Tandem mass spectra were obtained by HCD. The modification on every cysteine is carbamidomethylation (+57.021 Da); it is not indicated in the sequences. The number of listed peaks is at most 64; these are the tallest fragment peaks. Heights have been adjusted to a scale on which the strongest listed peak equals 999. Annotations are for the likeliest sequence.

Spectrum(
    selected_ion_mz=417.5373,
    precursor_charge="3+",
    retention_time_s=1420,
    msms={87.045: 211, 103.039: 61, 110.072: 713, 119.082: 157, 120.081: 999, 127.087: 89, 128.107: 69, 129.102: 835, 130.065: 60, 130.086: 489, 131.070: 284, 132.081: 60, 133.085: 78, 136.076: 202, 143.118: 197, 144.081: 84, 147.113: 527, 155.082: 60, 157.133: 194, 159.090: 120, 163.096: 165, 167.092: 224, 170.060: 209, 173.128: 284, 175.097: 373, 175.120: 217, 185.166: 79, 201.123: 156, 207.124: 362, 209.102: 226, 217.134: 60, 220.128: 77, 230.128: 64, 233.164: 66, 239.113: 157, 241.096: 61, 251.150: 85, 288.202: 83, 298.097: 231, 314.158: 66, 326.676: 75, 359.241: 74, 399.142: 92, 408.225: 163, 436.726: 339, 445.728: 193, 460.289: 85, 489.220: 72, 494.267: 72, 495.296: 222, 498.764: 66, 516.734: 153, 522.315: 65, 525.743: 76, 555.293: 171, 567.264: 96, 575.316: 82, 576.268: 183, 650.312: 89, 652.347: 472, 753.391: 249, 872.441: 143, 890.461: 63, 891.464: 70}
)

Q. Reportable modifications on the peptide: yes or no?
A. No reportable modification.

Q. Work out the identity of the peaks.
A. 147.113 (y1 +K), 408.225 (y4 +GGF), 555.293 (y5 +F), 652.347 (y6 +P), 326.676 (y6++), 753.391 (y7 +T), 890.461 (y8 +H), 445.728 (y8++), 525.743 (y9++ +C), 576.268 (y10++ +T), 201.123 (b2 +VT), 129.102 (y1-H2O), 130.086 (y1-NH3), 872.441 (y8-H2O), 436.726 (y8-H2O++), 516.734 (y9-H2O++), 567.264 (y10-H2O++), 173.128 (a2), 239.113 (internal-HT), 298.097 (internal-CH), 399.142 (internal-TCH), 110.072 (Imm-H), 120.081 (Imm-F), 891.464 (y8 isotope)

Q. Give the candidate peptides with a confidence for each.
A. VTCHTPFGGFK
How sure: 99%
Runners-up: nothing close

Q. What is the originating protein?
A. Aldehyde dehydrogenase X, mitochondrial (ALDH1B1, P30837), residues 476 to 486.

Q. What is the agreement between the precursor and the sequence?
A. The theoretical value, m/z 417.5377, yields a relative error of -1.0 ppm.